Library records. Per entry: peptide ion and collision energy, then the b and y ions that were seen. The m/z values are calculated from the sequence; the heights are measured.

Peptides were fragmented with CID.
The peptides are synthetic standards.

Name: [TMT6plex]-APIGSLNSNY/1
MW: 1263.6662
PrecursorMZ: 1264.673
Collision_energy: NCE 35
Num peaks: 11
398.260 2 b2
511.344 15 b3
568.366 8 b4
655.398 16 b5
754.337 4 y7
768.482 19 b6
867.421 1 y8
882.525 30 b7
964.473 100 y9
969.557 21 b8
1083.600 47 b9

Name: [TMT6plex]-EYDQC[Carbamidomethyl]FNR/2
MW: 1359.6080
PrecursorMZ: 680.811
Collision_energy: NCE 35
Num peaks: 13
289.162 2 y2
359.213 8 b1
436.230 2 y3
522.276 5 b2
596.261 3 y4
637.303 100 b3
724.320 78 y5
765.362 7 b4
839.346 5 y6
925.392 8 b5
1002.410 10 y7
1072.461 5 b6
1186.504 8 b7

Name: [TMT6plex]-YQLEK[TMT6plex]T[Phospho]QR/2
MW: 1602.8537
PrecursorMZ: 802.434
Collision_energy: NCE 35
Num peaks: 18
303.178 50 y2
393.234 17 b1
421.228 1 y4^2
484.192 2 y3
521.292 15 b2
542.292 3 y6^2
560.842 7 b5^2
606.321 6 y7^2
634.376 16 b3
651.349 2 b6^2
715.378 19 b7^2
763.419 100 b4
841.449 25 y4
970.492 4 y5
1083.576 10 y6
1120.677 22 b5
1211.635 1 y7
1429.749 11 b7

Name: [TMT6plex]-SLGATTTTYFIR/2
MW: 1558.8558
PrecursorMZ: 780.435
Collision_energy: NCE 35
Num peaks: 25
288.203 36 y2
317.202 39 b1
400.719 5 y6^2
430.286 62 b2
435.271 6 y3
451.243 1 y7^2
487.308 24 b3
501.766 4 y8^2
558.345 53 b4
598.335 8 y4
622.338 1 y11^2
659.393 55 b5
699.382 9 y5
760.440 25 b6
800.430 11 y6
861.488 13 b7
901.478 25 y7
962.536 20 b8
1002.525 36 y8
1073.563 20 y9
1125.599 19 b9
1130.584 100 y10
1243.668 42 y11
1272.667 32 b10
1385.751 25 b11

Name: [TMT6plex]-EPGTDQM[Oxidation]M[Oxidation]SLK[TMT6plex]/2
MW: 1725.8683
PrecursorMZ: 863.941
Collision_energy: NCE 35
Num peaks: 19
359.213 70 b1
376.276 21 y1
489.360 6 y2
513.287 2 b3
576.392 8 y3
607.802 1 y8^2
614.335 5 b4
684.839 88 y10^2
723.427 4 y4
729.362 100 b5
870.463 9 y5
998.521 39 y6
1004.456 3 b7
1113.548 4 y7
1151.491 2 b8
1214.596 1 y8
1238.523 1 b9
1351.607 11 b10
1368.670 47 y10

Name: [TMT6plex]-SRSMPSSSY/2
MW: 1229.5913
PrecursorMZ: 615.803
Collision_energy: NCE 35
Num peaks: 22
182.081 7 y1
269.113 18 y2
317.202 4 b1
346.192 12 b4^2
356.145 4 y3
394.718 12 b5^2
438.234 23 b6^2
443.177 29 y4
457.705 4 y8^2
473.303 17 b2
481.750 42 b7^2
525.266 100 b8^2
540.230 60 y5
560.335 9 b3
671.271 18 y6
691.376 43 b4
758.303 2 y7
788.429 2 b5
875.461 14 b6
914.404 6 y8
962.493 19 b7
1049.525 12 b8

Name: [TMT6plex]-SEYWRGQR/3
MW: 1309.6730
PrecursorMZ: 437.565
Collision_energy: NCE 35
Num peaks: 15
175.119 33 y1
258.654 4 y4^2
303.178 4 y2
317.202 14 b1
351.693 10 y5^2
360.199 64 y3
433.225 26 y6^2
446.245 78 b2
476.248 36 b5^2
497.746 3 y7^2
504.759 12 b6^2
516.300 5 y4
568.788 100 b7^2
609.308 72 b3
795.387 9 b4

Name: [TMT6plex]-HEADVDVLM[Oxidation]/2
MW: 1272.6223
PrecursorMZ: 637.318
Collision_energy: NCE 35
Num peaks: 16
279.137 26 y2
367.229 1 b1
378.206 6 y3
391.206 2 b5^2
448.719 33 b6^2
493.233 6 y4
496.272 3 b2
498.253 100 b7^2
554.795 47 b8^2
567.309 2 b3
592.301 3 y5
682.336 5 b4
781.404 16 b5
896.431 19 b6
995.500 77 b7
1108.584 51 b8

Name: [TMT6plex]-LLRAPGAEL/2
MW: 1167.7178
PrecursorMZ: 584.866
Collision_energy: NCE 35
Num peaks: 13
343.254 12 b1
419.279 5 b6^2
454.798 20 b7^2
456.338 17 b2
486.256 24 y5
519.319 100 b8^2
557.293 24 y6
612.439 12 b3
683.477 7 b4
713.394 7 y7
826.478 20 y8
908.588 7 b7
1037.630 2 b8

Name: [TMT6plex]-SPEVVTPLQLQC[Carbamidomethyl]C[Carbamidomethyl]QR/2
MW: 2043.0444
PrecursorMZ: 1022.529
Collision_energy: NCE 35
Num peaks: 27
317.202 16 b1
463.208 3 y3
543.298 46 b3
601.792 1 y9^2
623.239 8 y4
642.366 48 b4
652.316 2 y10^2
741.434 52 b5
751.297 12 y5
815.906 3 y13^2
842.482 42 b6
864.381 23 y6
939.535 1 b7
992.440 15 y7
1052.619 6 b8
1105.524 4 y8
1180.677 10 b9
1202.577 100 y9
1293.762 5 b10
1303.625 57 y10
1402.693 30 y11
1421.820 5 b11
1501.761 19 y12
1581.851 2 b12
1630.804 2 y13
1727.857 35 y14
1869.940 3 b14

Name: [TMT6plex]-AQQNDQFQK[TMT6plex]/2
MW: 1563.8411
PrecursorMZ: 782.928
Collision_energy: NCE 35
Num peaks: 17
301.207 47 b1
376.276 100 y1
429.266 50 b2
504.334 50 y2
557.324 58 b3
568.799 11 y7^2
632.828 21 y8^2
651.403 63 y3
671.367 61 b4
786.394 26 b5
894.488 32 y5
914.453 47 b6
1008.531 39 y6
1061.521 58 b7
1136.590 32 y7
1189.580 55 b8
1264.648 29 y8

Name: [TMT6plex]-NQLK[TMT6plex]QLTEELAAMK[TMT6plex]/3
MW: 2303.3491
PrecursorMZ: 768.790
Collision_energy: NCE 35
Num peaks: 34
344.213 4 b1
376.276 40 y1
472.272 20 b2
507.316 35 y2
510.783 2 y7^2
535.840 34 b5^2
561.307 3 y8^2
578.353 62 y3
585.356 7 b3
592.382 30 b6^2
617.849 3 y9^2
642.906 19 b7^2
649.390 56 y4
681.879 2 y10^2
707.427 58 b8^2
762.474 8 y5
771.948 53 b9^2
828.490 98 b10^2
860.508 13 y11^2
864.009 100 b11^2
891.517 18 y6
899.527 65 b12^2
917.050 7 y12^2
942.614 4 b4
965.048 12 b13^2
981.079 13 y13^2
1020.560 12 y7
1070.672 3 b5
1121.607 16 y8
1183.756 3 b6
1234.691 5 y9
1284.804 1 b7
1362.750 3 y10
1413.847 1 b8

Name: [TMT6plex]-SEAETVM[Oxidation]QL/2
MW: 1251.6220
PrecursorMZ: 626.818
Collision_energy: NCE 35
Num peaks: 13
260.160 10 y2
407.196 49 y3
446.245 2 b2
506.264 9 y4
517.282 6 b3
607.312 15 y5
646.325 22 b4
736.355 3 y6
747.372 12 b5
807.392 2 y7
846.441 100 b6
993.476 36 b7
1121.535 1 b8